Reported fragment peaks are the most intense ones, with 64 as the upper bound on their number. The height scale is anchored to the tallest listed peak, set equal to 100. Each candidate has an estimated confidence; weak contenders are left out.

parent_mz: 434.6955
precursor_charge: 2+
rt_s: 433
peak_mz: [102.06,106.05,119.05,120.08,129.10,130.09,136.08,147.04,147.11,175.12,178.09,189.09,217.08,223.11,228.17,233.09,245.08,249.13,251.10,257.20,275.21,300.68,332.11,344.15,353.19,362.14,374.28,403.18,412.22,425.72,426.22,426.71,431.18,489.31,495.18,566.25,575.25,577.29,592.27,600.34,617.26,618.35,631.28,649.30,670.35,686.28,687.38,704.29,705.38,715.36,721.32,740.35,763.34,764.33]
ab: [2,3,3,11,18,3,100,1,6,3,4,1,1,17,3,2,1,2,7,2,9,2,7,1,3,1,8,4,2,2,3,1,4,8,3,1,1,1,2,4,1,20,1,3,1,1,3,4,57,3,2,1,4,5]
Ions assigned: 120.08 = immonium F | 704.29 = y6-NH3 | 763.34 = b6 | 106.05 = y1 | 649.30 = b5 | 721.32 = y6 | 102.06 = immonium E | 592.27 = y5 | 249.13 = a2 | 575.25 = y5-NH3 | 631.28 = b5-H2O
Candidate: FERESNS
Probability: 0.90
Close rivals: none
Monoisotopic mass: 867.3723 Da | Precursor mass error: +4.8 ppm | Source protein: Heterodisulfide reductase subunit C (C3Y92_00555, A0A4P6HL63) | Residues the ladder does not order: R3-S5
Likely co-fragmented peptide: YSEDVKK [z=2] - 147.11 = y1 | 251.10 = b2 | 275.21 = y2 | 374.28 = y3 | 489.31 = y4 | 495.18 = b4 | 618.35 = y5 | 705.38 = y6

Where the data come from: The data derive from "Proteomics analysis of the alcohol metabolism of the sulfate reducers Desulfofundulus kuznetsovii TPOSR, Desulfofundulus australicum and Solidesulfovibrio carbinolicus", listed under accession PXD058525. Recorded for this sample: material: cells; genotype: wild type; treatment: electron donor: methanol; dose: 20 mM; medium: sulfate basal medium with cobalt and vitamin B12; time: mid-exponential phase. Proteins were cut into peptides with trypsin. Instrument and fragmentation method: Orbitrap Exploris 480, HCD.